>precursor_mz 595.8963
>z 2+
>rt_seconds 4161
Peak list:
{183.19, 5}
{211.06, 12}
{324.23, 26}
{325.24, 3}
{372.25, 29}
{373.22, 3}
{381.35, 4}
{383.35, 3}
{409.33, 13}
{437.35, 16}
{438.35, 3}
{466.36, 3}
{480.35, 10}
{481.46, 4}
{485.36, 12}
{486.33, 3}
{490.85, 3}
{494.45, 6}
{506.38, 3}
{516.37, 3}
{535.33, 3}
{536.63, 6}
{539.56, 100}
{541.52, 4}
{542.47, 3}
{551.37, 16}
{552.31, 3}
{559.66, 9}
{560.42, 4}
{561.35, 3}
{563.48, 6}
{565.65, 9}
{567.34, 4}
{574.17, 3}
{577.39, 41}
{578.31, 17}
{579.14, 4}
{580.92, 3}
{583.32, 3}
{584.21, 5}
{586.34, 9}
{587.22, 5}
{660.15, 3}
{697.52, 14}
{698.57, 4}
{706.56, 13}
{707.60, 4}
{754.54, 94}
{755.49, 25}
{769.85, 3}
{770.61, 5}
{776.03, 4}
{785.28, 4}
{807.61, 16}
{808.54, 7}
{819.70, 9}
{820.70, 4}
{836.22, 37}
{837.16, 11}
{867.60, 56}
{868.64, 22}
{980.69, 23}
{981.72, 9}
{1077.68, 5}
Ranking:
1) IPIIGVILPGAK: 0.98
Formula: C58H103N13O13 | Precursor mass error: -1.5 ppm | Share of listed intensity explained: 65% | Bonds covered: 7 of 11 | Observed mass: 1189.778 Da | Order not fixed by the main ion series: V6-I7, P9-K12
Labelled peaks: {"539.56": "y11^2", "754.54": "y8", "867.60": "y9", "372.25": "y4", "324.23": "b3", "755.49": "y8 isotope", "980.69": "y10", "868.64": "y9 isotope", "437.35": "b4", "697.52": "y7", "409.33": "a4", "706.56": "b7", "211.06": "b2", "485.36": "y5", "819.70": "b8", "981.72": "y10 isotope", "494.45": "b5", "1077.68": "y11", "183.19": "a2", "707.60": "b7 isotope", "820.70": "b8 isotope", "698.57": "y7 isotope", "438.35": "b4 isotope", "466.36": "a5", "486.33": "y5 isotope", "373.22": "y4 isotope", "490.85": "y10^2"}

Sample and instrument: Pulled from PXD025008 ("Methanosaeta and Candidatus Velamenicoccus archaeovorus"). Conditions of this sample: run type: fraction series; organism: Methanosaeta and Candidatus Velamenicoccus archaeovorus (enrichment culture); material: cells; medium: methanogenic medium with limonene as carbon source; extract: 10 000 S pellet (10kS cells); fraction: gel slice 01. The peptides come from proteins digested with trypsin. Acquisition details: instrument LTQ Orbitrap Velos, fragmentation CID. Low-resolution MS/MS; allow 0.5 m/z on fragment masses.